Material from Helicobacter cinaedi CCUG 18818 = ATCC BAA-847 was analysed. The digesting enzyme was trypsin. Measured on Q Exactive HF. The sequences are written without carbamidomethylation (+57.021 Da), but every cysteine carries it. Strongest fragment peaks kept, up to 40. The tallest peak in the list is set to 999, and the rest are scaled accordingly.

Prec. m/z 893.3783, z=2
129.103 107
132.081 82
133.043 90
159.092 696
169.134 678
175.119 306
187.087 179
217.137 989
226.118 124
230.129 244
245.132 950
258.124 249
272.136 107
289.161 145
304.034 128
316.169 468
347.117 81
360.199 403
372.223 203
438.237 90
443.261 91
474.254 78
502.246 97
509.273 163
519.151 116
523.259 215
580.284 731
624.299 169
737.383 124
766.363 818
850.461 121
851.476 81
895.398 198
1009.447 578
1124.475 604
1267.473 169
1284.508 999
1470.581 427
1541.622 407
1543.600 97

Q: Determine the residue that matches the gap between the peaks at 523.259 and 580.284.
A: Delta = 57.025; match: glycine (G) (residue mass 57.021).

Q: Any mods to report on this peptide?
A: Modifications to report: none.

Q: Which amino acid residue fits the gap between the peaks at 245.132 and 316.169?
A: A difference of 71.037 is observed; it matches alanine (A), residue mass 71.037.

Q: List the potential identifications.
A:
  IMAWCDNEWGYANR (confident)

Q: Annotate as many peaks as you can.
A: y1 = 175.119; y2 = 289.161; y3 = 360.199; y4 = 523.259; y5 = 580.284; y6 = 766.363; y7 = 895.398; y8 = 1009.447; y9 = 1124.475; y10 = 1284.508; y11 = 1470.581; y12 = 1541.622; b2 = 245.132; b3 = 316.169; b4 = 502.246; y2-NH3 = 272.136; y10-NH3 = 1267.473; a2 = 217.137; a4 = 474.254; AW-CO internal = 230.129; AW internal = 258.124; WC internal = 347.117; CDNE internal = 519.151; imm(C(cam)) = 133.043; imm(W) = 159.092

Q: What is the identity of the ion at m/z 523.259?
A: At m/z 523.259: y4, corresponding to the last 4 residues (YANR), charge 1+.

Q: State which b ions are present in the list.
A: b2, b3 and b4.